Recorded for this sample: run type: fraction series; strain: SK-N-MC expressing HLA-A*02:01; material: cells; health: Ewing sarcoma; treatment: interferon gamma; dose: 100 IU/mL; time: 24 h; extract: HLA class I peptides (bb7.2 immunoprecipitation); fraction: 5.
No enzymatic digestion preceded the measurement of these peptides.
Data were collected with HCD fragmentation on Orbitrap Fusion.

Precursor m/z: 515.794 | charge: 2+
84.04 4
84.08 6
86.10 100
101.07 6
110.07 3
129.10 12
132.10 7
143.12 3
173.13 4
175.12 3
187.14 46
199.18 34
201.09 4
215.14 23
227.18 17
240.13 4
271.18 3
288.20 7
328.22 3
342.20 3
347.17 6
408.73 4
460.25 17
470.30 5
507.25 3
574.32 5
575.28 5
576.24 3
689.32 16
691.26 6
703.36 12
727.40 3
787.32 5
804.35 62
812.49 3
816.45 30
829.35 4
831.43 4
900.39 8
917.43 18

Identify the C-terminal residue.
It is alanine (A).

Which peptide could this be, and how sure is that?
TLIEKVQEA, probability 98%

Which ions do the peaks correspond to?
84.04 (Imm-E-H2O), 84.08 (Imm-K-NH3), 86.10 (Imm-L/I), 101.07 (Imm-Q), 187.14 (a2), 201.09 (y2-H2O), 215.14 (b2), 328.22 (b3), 408.73 (y7^2+), 470.30 (int. IEKV), 574.32 (y5), 703.36 (y6), 812.49 (b7), 816.45 (y7)
Probable second peptide in the scan: ILDNDGDRL, 2+, precursor 515.76. Ions: 132.10 (y1), 227.18 (b2), 288.20 (y2), 342.20 (b3), 460.25 (y4), 575.28 (y5), 689.32 (y6), 804.35 (y7), 917.43 (y8)